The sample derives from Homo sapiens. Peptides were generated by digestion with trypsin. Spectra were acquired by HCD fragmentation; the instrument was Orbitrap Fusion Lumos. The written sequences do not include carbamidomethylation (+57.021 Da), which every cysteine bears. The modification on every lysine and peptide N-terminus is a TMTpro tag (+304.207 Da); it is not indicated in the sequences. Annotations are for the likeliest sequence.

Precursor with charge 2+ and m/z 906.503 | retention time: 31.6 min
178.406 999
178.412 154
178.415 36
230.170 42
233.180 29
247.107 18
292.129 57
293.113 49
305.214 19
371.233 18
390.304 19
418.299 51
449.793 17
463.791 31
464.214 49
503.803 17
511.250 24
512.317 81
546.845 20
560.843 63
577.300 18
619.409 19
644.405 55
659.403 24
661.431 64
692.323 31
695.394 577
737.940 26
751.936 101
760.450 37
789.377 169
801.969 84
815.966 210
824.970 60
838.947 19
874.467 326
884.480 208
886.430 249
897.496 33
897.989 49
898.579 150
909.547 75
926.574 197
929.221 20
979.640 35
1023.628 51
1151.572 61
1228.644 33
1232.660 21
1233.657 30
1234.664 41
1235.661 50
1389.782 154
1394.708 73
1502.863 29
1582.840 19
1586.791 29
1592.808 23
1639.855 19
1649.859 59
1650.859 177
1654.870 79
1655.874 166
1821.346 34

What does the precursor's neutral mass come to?
The neutral mass is 1810.991 Da, from (m/z − 1.00728) × 2.

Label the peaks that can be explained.
y(6) = 692.323; y(7) = 789.377; y(8) = 886.430; y(11) = 1151.572; y(13) = 1394.708; b(1) = 418.299; b(3) = 661.431; b(6) = 926.574; b(7) = 1023.628; b(7)++ = 512.317; b(8)++ = 560.843; b(11) = 1389.782; b(11)++ = 695.394; b(12) = 1502.863; b(12)++ = 751.936; b(13)++ = 815.966; y(2)-H2O = 292.129; y(2)-NH3 = 293.113; b(3)-NH3 = 644.405; b(6)-NH3 = 909.547; b(7)-NH3++ = 503.803; a(1) = 390.304; a(6) = 898.579; precursor-H2O++ = 897.496; precursor-NH3++ = 897.989; internal PPPGD = 464.214; internal PGDLQ = 511.250; internal PPPGDL = 577.300; whole tag = 305.214

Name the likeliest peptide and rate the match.
LSRPPAPPPGDLQY, high

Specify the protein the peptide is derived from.
Transcription factor Gibbin (AHDC1, Q5TGY3), residues 152 to 165.